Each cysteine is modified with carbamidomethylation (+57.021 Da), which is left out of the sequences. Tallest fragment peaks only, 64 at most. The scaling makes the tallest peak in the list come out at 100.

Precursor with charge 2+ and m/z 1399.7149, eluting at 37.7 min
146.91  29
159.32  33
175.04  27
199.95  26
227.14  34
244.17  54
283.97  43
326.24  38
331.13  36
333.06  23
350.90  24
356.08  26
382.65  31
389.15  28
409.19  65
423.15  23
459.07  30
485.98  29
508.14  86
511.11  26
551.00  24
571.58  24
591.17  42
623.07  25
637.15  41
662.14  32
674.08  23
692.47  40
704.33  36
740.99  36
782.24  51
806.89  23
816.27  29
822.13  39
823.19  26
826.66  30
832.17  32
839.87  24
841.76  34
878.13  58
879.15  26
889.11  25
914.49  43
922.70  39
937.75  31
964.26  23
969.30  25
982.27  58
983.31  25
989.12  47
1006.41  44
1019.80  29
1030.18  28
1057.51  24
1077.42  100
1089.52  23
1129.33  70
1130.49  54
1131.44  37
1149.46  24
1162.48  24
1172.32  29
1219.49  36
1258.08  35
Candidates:
#1 LISDAGFQSEITSISTAAQQIEVFSR | very likely
Mods: none
Chemical formula: C122H196N32O43
Theoretical neutral mass: 2797.4134 Da
Error: +0.7 ppm
Matched intensity: 25%
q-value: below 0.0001
Source protein: Negative elongation factor D (TH1, Q24134)
Position in protein: 166-191
Taxon: Drosophila melanogaster
Matched peaks:
1077.42  y9
508.14  y4
409.19  y3
878.13  y7
1006.41  y8
637.15  y5
704.33  b7
227.14  b2
832.17  b8
1030.18  b10-H2O
175.04  y1
879.15  y7 isotope

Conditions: The study covers Drosophila melanogaster and Homo sapiens. Recorded for this sample: strain: S2. The proteins were cleaved with trypsin. These spectra were measured on Orbitrap Fusion. Fragments were measured at unit resolution, so match them within 0.5 m/z.